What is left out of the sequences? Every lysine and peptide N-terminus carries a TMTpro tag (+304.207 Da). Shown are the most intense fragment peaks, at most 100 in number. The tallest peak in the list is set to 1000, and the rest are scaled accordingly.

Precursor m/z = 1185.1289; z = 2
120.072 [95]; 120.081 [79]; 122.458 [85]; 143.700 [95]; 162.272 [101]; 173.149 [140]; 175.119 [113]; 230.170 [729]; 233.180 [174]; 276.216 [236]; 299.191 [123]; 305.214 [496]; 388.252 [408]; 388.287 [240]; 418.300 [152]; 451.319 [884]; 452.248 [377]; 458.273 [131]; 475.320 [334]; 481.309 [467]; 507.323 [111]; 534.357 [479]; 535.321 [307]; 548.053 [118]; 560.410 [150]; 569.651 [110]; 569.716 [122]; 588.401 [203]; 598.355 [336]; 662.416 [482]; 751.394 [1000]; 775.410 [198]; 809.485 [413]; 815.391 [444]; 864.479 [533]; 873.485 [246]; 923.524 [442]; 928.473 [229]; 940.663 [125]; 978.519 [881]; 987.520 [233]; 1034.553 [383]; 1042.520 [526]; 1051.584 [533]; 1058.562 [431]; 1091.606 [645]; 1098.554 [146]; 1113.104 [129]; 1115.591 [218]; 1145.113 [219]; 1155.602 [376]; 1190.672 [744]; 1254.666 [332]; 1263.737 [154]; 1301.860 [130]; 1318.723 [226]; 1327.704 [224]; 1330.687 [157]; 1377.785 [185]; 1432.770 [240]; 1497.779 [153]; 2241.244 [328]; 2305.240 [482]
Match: M[Oxidation]FTDLNLVQNFQM[Oxidation]K 0.99
PTMs: oxidation on M1 and oxidation on M13
Chemical formula: C93[13C]14H171N21[15N]4O30S2
Monoisotopic mass: 2368.2416 Da
Matched intensity: 62%
Backbone bonds with an ion: 10 of 13
Source protein: cGMP-specific 3',5'-cyclic phosphodiesterase (Pde5a, Q8CG03)
Order not shown by the fragments: F2-D4, F11-Q12
Peak assignments: imm F at 120.081 | tag ion at 305.214 | y1 at 451.319 | b1 at 452.248 | y2-CH4SO at 534.357 | b2-CH4SO at 535.321 | y2 at 598.355 | y3-CH4SO at 662.416 | b4-CH4SO at 751.394 | y4-CH4SO at 809.485 | b4 at 815.391 | b5-CH4SO at 864.479 | y4 at 873.485 | y5-CH4SO at 923.524 | b5 at 928.473 | b6-CH4SO at 978.519 | y5 at 987.520 | b6 at 1042.520 | y6-CH4SO at 1051.584 | b7-CH4SO at 1091.606 | y6-NH3 at 1098.554 | y6 at 1115.591 | b7 at 1155.602 | b8-CH4SO at 1190.672 | b8 at 1254.666 | y8-CH4SO at 1263.737 | b9-CH4SO at 1318.723 | y9-CH4SO at 1377.785 | b10-CH4SO at 1432.770

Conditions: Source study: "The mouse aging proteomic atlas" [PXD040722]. Derived from Mus musculus. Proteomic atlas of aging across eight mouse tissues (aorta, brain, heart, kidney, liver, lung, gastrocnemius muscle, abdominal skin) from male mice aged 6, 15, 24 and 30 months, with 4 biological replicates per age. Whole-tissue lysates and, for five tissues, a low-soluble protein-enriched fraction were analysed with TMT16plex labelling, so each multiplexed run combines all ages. Sample details: strain: C57BL/6J; genotype: wild type; mixed in run: ages 6, 15, 24 and 30 months. The protein sample was treated with trypsin for digestion. Instrument of acquisition: Orbitrap Fusion Lumos.